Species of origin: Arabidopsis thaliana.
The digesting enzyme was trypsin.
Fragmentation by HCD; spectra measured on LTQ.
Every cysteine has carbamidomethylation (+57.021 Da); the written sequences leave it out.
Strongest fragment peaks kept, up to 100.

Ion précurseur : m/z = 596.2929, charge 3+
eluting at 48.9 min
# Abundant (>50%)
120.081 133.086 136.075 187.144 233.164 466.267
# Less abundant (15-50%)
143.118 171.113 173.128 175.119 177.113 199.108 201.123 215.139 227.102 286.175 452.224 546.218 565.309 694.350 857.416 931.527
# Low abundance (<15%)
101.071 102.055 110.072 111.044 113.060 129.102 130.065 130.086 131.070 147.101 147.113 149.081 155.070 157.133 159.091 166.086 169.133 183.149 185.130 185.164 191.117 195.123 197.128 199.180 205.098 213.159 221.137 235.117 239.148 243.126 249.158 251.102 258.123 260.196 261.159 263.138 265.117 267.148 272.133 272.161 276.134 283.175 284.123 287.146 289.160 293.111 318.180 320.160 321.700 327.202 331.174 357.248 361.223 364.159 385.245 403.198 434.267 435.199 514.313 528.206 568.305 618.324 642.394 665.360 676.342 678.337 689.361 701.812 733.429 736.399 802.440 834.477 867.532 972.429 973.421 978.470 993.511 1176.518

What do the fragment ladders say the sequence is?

A precursor at m/z 596.2929 with charge 3+ means a neutral mass of 1785.857 Da.

The y ions, taken from the C-terminus, build up from water plus a proton (19.018):
y1 175.119: +156.101 = R
y2 289.160: +114.041 = N
y3 452.224: +163.064 = Y
y4 565.309: +113.085 = L/I
y5 694.350: +129.041 = E
y6 857.416: +163.066 = Y
y7 972.429: +115.013 = D
y9 1176.518: +204.089 = a gap that could be F + G
Step from the last y ion to MH+: 610.35 = a gap, left open

b series, N-terminal residue first, counted from a proton (1.007):
b2 215.139: +214.132 = a gap that could be L/I + T
b3 286.175: +71.036 = A
b4 385.245: +99.070 = V

b 385.245 plus y 1176.518 differs from the neutral mass plus two protons by 226.11 = a gap that could be E + P

The steps fix [214.132 Da]AV[226.11 Da][204.089 Da]DYELYNR, where a mass stands for residues that they leave open. Any L could be I.

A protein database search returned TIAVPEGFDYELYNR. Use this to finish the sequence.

214.132 Da is TI, whose residues add up to 214.132.
226.11 Da is PE, whose residues add up to 226.095.
204.089 Da is GF, whose residues add up to 204.090.
The whole peptide comes to 1785.857 Da, against 1785.857 measured.

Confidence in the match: 99%
Fragment annotation:
  120.081 F immonium
  187.144 a2
  136.075 Y immonium
  286.175 b3
  215.139 b2
  565.309 y4
  452.224 y3
  546.218 int PEGFD
  694.350 y5
  175.119 y1
  857.416 y6
  289.160 y2
  972.429 y7
  284.123 int PEG
  385.245 b4
  197.128 b2-H2O
  102.055 E immonium
  1176.518 y9
  701.812 y11(2+)
  435.199 y3-NH3
  676.342 y5-H2O
  272.133 y2-NH3
  357.248 a4